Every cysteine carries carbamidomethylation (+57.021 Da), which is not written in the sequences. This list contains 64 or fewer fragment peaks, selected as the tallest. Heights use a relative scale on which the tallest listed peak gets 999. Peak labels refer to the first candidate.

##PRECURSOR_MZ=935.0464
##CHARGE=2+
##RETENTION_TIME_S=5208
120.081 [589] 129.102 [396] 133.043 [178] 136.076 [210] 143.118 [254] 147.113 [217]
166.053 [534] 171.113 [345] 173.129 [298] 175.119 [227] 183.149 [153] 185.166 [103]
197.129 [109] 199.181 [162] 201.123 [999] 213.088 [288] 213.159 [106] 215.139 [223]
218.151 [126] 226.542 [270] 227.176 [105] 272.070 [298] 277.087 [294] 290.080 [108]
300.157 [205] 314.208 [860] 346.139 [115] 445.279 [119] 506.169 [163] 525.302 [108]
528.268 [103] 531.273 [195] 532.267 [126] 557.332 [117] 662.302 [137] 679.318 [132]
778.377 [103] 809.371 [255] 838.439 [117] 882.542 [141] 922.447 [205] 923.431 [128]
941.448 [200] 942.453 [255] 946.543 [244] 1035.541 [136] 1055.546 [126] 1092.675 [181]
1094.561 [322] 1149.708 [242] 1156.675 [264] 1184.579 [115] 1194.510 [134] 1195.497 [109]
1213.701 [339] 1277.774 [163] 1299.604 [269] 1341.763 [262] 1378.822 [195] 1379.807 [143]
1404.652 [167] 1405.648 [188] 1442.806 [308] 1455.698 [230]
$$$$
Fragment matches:
147.113: y1 +K
218.151: y2 +A
445.279: y4 +QV
946.543: y9
1156.675: y11 +PI
1213.701: y12 +G
1341.763: y14 +GA
1442.806: y15 +T
201.123: b2 +TV
314.208: b3 +L
129.102: y1-H2O
882.542: y9-CH4SO
1092.675: y11-CH4SO
1149.708: y12-CH4SO
173.129: a2
Proposed sequence: TVLITGAGPIGLM(ox)AIQVAK
Probability correct: 0.99
Lower-ranked matches: none
Modifications: oxidation on M13; Formula: C84H149N21O24S; Calculated mass: 1868.0805 Da; Intensity explained: 34%; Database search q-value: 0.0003; Source protein: Theronine dehydrogenase-like Zn-dependent dehydrogenase (Ferpe_1637, H9UDV2); Organism: Fervidobacterium pennivorans

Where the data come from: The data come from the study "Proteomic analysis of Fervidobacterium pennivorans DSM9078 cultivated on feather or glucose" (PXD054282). The biological source of the sample is Fervidobacterium pennivorans DSM 9078. Conditions of this sample: strain: DSM 9078; genome: CP003260. The proteins underwent trypsin digestion. Spectra from Orbitrap Exploris 480.